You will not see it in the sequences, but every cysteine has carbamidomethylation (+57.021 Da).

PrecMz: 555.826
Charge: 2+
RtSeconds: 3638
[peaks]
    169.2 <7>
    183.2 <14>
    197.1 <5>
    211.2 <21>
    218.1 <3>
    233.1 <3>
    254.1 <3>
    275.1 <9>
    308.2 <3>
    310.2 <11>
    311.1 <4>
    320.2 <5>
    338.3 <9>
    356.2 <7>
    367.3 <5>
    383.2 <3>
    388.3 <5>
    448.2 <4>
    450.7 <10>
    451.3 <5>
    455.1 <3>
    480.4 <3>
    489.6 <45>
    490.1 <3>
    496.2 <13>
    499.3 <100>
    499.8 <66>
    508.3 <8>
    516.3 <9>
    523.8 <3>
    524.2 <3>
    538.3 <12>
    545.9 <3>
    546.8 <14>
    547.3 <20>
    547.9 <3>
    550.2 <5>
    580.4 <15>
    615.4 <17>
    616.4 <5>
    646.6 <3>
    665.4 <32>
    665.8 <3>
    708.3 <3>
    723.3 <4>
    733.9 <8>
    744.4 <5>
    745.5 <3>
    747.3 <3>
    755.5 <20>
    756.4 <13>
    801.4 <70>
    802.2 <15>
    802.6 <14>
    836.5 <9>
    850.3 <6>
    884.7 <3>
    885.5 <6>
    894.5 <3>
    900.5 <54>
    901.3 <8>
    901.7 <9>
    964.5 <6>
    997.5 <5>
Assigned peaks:
y2: 218.1
y3: 275.1
y4: 388.3
y5: 516.3
y6: 615.4
y6²⁺: 308.2
y7: 744.4
y8: 801.4
y9: 900.5
y9²⁺: 450.7
y10: 997.5
y10²⁺: 499.3
b2: 211.2
b3: 310.2
b4: 367.3
b5: 496.2
b7: 723.3
b8: 836.5
b10: 964.5
a2: 183.2
precursor-H2O²⁺: 546.8
y6+i: 616.4
y8+i: 802.2
y9+i: 901.3
Leading candidate: LPVGEVQIGAK, 0.99
PTMs: none
Calculated mass: 1109.6445 Da
Bond coverage: 10 of 10
Protein: RCC1-like domain-containing protein (AB1Y20_010152, A0AB34K6C9)
Species: Prymnesium parvum
Precursor neutral mass: 1109.637 Da

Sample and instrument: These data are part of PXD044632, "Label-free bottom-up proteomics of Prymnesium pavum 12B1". The sample is from Prymnesium parvum. Conditions of this sample: strain: 12B1; material: lyophilized cell pellet; extract: tryptic peptides (urea/SDS lysate). Digestion of the proteins employed trypsin. Spectra were acquired by CID fragmentation; the instrument was Orbitrap Fusion. Fragment m/z values are accurate only to about 0.5.